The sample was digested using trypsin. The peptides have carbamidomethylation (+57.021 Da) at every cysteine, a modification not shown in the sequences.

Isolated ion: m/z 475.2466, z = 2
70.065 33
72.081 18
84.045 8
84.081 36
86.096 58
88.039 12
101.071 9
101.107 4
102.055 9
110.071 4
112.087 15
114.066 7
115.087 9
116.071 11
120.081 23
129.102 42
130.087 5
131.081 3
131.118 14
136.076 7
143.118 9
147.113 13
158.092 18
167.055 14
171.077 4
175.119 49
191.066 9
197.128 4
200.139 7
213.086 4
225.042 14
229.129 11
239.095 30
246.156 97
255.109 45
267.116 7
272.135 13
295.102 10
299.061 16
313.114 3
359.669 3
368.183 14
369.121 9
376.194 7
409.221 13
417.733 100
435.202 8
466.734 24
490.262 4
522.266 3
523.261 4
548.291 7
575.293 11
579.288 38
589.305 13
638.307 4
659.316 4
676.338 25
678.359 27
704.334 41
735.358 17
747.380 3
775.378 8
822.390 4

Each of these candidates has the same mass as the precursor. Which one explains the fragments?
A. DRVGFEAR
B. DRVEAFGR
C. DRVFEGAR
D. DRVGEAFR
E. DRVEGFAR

Option A.

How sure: secure, 99%
Labelled peaks: {"immonium V": 72.081, "immonium E-H2O": 84.045, "a1": 88.039, "immonium E": 102.055, "immonium R-NH3": 112.087, "immonium F": 120.081, "y1-NH3": 158.092, "y1": 175.119, "y2-NH3": 229.129, "y2": 246.156, "b2-NH3": 255.109, "b2": 272.135, "y7-NH3²⁺": 409.221, "y7²⁺": 417.733, "p-NH3²⁺": 466.734, "y4": 522.266, "b5": 575.293, "y5": 579.288, "a6": 676.338, "y6": 678.359, "b6": 704.334, "a7": 747.380, "b7": 775.378}